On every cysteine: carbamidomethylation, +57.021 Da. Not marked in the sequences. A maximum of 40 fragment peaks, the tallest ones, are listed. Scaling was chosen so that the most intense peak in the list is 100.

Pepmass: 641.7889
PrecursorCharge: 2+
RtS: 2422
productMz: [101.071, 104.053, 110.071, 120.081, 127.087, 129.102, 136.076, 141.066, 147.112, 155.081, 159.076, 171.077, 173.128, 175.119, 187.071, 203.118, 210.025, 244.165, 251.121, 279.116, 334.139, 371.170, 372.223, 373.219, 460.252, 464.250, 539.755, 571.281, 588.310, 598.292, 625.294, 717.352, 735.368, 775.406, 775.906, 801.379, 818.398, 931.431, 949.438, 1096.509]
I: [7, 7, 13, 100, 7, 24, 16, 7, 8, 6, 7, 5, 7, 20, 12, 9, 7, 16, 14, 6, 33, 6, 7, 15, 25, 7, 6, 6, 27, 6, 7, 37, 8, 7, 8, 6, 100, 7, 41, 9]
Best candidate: ADFMTEQSPTR, 0.99
Mass error: -2.1 ppm
Bonds covered: 8 of 10
Protein match: Beta-glucuronidase (GUSB, P08236)
Location: 590-600
Protein's organism: Homo sapiens
Precursor neutral mass: 1281.563 Da
Interpreted peaks:
175.119 y1
373.219 y3
460.252 y4
588.310 y5
717.352 y6
818.398 y7
949.438 y8
1096.509 y9
187.071 b2
334.139 b3
571.281 y5-NH3
801.379 y7-NH3
931.431 y8-H2O
539.755 y9-H2O(2+)
159.076 a2
251.121 internal-FM-CO
279.116 internal-FM
101.071 imm. Q
104.053 imm. M
120.081 imm. F

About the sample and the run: Organism: Homo sapiens. Sample details: material: lung tissue; clinical group: lung adenocarcinoma tumor; method: nanoLC-MS/MS, Q Exactive Plus, data-dependent, label-free. Which fragmentation method? HCD.